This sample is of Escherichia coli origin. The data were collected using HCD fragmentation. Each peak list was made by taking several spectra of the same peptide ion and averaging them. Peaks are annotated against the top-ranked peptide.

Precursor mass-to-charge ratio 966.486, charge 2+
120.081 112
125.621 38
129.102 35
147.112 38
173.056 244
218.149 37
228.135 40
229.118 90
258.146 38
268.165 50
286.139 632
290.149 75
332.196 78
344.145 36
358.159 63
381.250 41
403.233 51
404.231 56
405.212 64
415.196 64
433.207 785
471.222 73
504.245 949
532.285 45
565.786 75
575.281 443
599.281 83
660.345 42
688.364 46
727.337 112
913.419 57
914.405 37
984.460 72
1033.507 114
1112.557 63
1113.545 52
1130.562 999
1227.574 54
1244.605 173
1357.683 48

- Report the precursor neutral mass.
  1930.957 Da, calculated as (m/z − 1.00728) × 2.

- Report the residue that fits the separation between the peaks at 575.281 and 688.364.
  Between the peaks lies a gap of 113.083, matching leucine or isoleucine (L/I), for which the residue mass is 113.084.

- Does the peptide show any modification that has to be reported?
  Yep: carbamylation on the N-terminus.

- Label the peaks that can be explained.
  120.08 (imm. F), 129.10 (y1-H2O), 147.11 (y1), 173.06 (b1), 218.15 (y2), 228.14 (internal LN), 258.15 (a2), 286.14 (b2), 290.15 (internal FAA), 332.20 (internal LFA), 403.23 (internal LFAA), 404.23 (y3), 405.21 (a3), 415.20 (b3-H2O), 433.21 (b3), 471.22 (internal PPFE), 504.25 (b4), 532.29 (y4), 565.79 (y9++), 575.28 (b5), 599.28 (internal PPFEQ), 660.35 (y5), 688.36 (b6), 727.34 (internal PPFEQQ), 1033.51 (y8), 1112.56 (y9-H2O), 1113.55 (y9-H2O M+1), 1130.56 (y9), 1227.57 (y10-NH3), 1244.61 (y10), 1357.68 (y11)

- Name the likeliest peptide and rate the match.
  (+43.01)-ELFAALNPPFEQQWAK
Reliability: confident

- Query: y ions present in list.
  y1, y2, y3, y4, y5, y8, y9, y10 and y11.

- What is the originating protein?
  Thiosulfate-binding protein (cysP, P16700), residues 38 to 53.

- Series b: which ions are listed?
  b1, b2, b3, b4, b5 and b6.